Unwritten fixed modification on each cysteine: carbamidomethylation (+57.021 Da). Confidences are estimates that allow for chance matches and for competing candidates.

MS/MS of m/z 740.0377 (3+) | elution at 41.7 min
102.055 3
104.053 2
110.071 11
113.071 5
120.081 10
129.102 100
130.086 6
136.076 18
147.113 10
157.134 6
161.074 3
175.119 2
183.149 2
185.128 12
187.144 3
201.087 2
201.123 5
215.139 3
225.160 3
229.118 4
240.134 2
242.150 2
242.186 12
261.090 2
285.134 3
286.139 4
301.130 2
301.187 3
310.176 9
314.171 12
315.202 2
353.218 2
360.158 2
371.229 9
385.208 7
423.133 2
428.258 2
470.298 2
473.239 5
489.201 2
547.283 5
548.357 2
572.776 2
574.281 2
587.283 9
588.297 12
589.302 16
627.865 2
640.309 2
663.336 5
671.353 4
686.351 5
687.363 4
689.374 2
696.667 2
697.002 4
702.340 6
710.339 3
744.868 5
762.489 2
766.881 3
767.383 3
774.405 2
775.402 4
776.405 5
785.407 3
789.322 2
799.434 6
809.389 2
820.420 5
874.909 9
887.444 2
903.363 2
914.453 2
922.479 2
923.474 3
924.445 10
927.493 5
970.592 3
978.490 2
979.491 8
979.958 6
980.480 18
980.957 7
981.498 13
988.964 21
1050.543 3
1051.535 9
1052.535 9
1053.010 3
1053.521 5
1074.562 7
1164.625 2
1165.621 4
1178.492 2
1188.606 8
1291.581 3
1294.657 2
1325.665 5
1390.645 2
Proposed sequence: LKEVMEYHNFQLVNYYK 99%
Modified residues: none; Matched intensity: 55%; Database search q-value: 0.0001
Marked peaks:
m/z 102.055: imm. E
m/z 104.053: imm. M
m/z 110.071: imm. H
m/z 120.081: imm. F
m/z 129.102: y(1)-H2O
m/z 130.086: y(1)-NH3
m/z 136.076: imm. Y
m/z 147.113: y(1)
m/z 225.160: b(2)-NH3
m/z 242.186: b(2)
m/z 310.176: y(2)
m/z 353.218: b(3)-H2O
m/z 360.158: EVM internal
m/z 371.229: b(3)
m/z 470.298: b(4)
m/z 473.239: y(3)
m/z 489.201: EVME internal
m/z 572.776: b(9)^2
m/z 587.283: y(4)
m/z 663.336: y(10)^2
m/z 686.351: y(5)
m/z 702.340: y(16)^3
m/z 710.339: b(11)^2
m/z 744.868: y(11)^2
m/z 766.881: b(12)^2
m/z 767.383: b(12)^2 isotope
m/z 799.434: y(6)
m/z 809.389: y(12)^2
m/z 874.909: y(13)^2
m/z 924.445: y(14)^2
m/z 927.493: y(7)
m/z 979.958: y(15)-H2O^2
m/z 988.964: y(15)^2
m/z 1053.010: y(16)^2
m/z 1053.521: y(16)^2 isotope
m/z 1074.562: y(8)
m/z 1188.606: y(9)
m/z 1325.665: y(10)

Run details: Cleaved with trypsin. Setup: Orbitrap Exploris 480, HCD.